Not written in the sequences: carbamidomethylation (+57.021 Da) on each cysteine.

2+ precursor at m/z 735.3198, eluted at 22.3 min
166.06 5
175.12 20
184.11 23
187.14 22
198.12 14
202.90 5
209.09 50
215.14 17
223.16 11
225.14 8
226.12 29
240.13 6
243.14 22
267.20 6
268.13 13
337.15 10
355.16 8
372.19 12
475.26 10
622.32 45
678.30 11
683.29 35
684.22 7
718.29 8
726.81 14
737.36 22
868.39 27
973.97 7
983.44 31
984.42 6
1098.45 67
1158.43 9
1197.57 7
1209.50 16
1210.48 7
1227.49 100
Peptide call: NKEDDMDFSNVR (very strong, 99%)
Elemental formula: C59H92N18O24S; Bond coverage: 9 of 11; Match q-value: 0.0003; Observed mass: 1468.625 Da
Annotated peaks: y1 = 175.12 | y4 = 475.26 | y5 = 622.32 | y6 = 737.36 | y7 = 868.39 | y8 = 983.44 | y9 = 1098.45 | y10 = 1227.49 | y11 2+ = 678.30 | b2 = 243.14 | b3 = 372.19 | y10-H2O = 1209.50 | y10-NH3 = 1210.48 | b2-H2O = 225.14 | b2-NH3 = 226.12 | b3-NH3 = 355.16 | precursor-NH3 2+ = 726.81

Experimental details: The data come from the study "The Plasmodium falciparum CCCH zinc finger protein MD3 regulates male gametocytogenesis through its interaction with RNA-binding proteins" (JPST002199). Experimental condition: organism: Plasmodium falciparum. Digestion: trypsin. Fragmentation was done with HCD.